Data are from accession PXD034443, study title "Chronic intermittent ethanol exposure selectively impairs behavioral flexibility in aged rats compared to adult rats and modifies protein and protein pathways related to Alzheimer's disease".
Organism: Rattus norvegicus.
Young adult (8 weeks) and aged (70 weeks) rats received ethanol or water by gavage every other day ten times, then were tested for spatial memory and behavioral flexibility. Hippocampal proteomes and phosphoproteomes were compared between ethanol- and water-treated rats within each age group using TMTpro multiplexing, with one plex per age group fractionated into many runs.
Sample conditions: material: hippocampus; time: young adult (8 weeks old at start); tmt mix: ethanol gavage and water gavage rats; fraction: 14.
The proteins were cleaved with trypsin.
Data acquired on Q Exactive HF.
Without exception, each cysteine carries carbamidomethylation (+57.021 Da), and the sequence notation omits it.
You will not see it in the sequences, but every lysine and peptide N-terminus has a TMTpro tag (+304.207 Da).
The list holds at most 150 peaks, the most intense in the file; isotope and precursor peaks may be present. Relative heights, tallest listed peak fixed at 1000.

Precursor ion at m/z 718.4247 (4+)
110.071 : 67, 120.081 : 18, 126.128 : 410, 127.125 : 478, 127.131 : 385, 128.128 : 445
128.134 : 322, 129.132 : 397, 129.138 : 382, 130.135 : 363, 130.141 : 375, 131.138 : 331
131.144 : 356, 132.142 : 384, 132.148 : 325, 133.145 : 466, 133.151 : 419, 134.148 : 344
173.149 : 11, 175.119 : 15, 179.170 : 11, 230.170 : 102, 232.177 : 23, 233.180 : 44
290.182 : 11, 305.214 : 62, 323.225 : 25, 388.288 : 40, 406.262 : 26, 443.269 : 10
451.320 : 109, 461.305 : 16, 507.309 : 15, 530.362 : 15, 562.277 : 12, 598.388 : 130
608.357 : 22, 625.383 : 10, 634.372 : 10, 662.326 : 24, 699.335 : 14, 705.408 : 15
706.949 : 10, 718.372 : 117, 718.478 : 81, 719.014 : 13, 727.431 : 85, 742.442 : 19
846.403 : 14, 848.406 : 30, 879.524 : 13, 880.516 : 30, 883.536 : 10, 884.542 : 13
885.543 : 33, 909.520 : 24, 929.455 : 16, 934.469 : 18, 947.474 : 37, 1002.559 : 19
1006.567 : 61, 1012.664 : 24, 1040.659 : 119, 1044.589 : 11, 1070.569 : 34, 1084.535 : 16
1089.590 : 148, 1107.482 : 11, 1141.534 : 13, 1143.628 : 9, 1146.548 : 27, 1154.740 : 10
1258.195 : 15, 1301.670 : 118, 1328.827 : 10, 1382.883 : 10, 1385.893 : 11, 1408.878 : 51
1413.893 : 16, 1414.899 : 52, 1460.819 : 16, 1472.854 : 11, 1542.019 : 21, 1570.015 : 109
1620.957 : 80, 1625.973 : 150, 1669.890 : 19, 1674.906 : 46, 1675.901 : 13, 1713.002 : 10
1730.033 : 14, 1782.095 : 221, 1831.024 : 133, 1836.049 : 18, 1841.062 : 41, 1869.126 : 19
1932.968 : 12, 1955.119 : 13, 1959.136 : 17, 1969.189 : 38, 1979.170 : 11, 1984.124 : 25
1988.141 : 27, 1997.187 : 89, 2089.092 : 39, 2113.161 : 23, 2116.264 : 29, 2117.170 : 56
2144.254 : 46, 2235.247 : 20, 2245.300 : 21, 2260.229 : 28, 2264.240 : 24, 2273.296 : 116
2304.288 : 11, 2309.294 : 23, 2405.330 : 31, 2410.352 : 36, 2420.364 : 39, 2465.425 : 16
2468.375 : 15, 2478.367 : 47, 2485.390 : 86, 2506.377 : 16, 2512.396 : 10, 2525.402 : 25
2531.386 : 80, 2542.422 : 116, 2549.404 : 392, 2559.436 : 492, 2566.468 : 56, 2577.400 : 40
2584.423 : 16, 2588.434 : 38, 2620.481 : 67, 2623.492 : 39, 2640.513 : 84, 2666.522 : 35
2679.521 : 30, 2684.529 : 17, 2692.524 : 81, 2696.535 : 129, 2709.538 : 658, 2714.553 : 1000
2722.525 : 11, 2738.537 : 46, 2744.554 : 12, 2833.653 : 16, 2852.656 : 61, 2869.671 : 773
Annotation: 451.320 -> y(1), 598.388 -> y(2), 727.431 -> y(3), 1002.559 -> y(5), 1089.590 -> y(6), 1301.670 -> y(8), 1831.024 -> y(10), 2465.425 -> y(13), 406.262 -> b(1), 507.309 -> b(2), 608.357 -> b(3), 1040.659 -> b(4), 1570.015 -> b(6), 1782.095 -> b(8), 1869.126 -> b(9), 1997.187 -> b(10), 2144.254 -> b(11), 2273.296 -> b(12), 2420.364 -> b(13), 2245.300 -> y(11)-H2O, 1979.170 -> b(10)-H2O, 1012.664 -> a(4), 1542.019 -> a(6), 1969.189 -> a(10), 2116.264 -> a(11), 742.442 -> internal PKPD, 120.081 -> immonium F, 305.214 -> intact tag, 126.128 -> reporter ion, 127.125 -> reporter ion, 127.131 -> reporter ion, 128.128 -> reporter ion, 128.134 -> reporter ion, 129.132 -> reporter ion, 129.138 -> reporter ion, 130.135 -> reporter ion, 130.141 -> reporter ion, 131.138 -> reporter ion, 131.144 -> reporter ion, 132.142 -> reporter ion, 132.148 -> reporter ion, 133.145 -> reporter ion, 133.151 -> reporter ion, 134.148 -> reporter ion
Peptide: TTTKPKPDSQFEFK - confident, 99%
Mods: only the fixed ones
Chemical formula: C107[13C]28H216N22[15N]8O36
Explained intensity: 55%
Backbone bonds with an ion: 11 of 13
Precursor neutral mass: 2869.670 Da
Residues whose order the peaks leave open: P5-K6, P7-D8